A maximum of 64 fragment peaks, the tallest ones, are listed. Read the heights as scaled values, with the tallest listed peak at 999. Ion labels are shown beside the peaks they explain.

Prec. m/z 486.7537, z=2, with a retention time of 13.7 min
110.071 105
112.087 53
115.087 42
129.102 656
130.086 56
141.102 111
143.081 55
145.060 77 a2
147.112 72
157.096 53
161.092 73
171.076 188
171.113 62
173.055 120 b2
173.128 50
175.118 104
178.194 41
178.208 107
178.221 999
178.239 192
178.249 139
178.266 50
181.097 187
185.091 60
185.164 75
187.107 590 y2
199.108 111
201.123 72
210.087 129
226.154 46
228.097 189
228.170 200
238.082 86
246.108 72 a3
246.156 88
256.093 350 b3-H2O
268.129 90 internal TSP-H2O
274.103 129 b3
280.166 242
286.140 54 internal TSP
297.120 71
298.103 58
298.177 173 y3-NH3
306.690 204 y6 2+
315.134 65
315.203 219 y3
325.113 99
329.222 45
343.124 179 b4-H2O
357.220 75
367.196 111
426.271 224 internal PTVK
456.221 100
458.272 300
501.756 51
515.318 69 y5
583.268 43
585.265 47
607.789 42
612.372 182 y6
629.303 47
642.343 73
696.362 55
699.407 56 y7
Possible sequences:
1) DGTSPTVKPA [very strong, 99%]
Modified residues: none
Calculated monoisotopic mass: 971.4924 Da
Error: +0.5 ppm
Bonds covered: 6 of 9
Termini: one end was not made by the enzyme
Stretches of unproven order: D1-G2, T6-V7, P9-A10

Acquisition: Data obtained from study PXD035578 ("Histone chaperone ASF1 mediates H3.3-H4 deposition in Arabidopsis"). The sample comes from Arabidopsis thaliana. Conditions of this sample: strain: Col-0; method: IP-MS, 140 min gradient, Orbitrap. The protein sample was treated with trypsin for digestion. Acquired with HCD fragmentation.